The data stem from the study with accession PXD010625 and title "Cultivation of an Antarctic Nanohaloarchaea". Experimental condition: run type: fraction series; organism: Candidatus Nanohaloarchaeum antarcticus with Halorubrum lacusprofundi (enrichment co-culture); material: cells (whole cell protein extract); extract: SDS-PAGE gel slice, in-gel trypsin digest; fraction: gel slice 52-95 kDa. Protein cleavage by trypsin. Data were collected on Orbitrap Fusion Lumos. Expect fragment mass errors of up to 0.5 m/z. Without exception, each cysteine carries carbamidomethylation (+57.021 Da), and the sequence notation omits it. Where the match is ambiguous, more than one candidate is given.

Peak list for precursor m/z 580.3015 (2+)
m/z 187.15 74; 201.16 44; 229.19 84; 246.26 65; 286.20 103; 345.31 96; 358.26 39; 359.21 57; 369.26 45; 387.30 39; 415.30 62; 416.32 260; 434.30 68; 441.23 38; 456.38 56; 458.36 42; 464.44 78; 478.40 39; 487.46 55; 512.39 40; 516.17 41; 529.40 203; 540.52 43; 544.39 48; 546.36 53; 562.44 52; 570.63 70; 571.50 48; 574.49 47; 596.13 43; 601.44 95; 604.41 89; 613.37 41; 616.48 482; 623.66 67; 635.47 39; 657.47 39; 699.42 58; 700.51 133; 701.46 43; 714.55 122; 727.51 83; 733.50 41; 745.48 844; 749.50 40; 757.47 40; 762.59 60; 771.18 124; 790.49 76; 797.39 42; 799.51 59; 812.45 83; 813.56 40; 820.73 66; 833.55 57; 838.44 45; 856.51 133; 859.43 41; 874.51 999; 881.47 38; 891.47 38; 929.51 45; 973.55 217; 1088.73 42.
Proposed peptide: ADVEESLAVAR
Probability: 99%
Mods: none | Chemical formula: C48H82N14O19 | Precursor error: +0.3 ppm | Explained intensity: 61% | Backbone bonds with an ion: 9 of 10 | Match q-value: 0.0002 | Measured neutral mass: 1158.588 Da
Ions assigned:
  874.51 y8
  745.48 y7
  616.48 y6
  416.32 y4
  973.55 y9
  529.40 y5
  856.51 y8-18
  286.20 b3
  345.31 y3
  229.19 y2-17
  727.51 y7-18
  187.15 b2
  246.26 y2
  415.30 b4
  544.39 b5
  797.39 b8-18
  1088.73 y10
  613.37 b6-18
  512.39 y5-17
  387.30 a4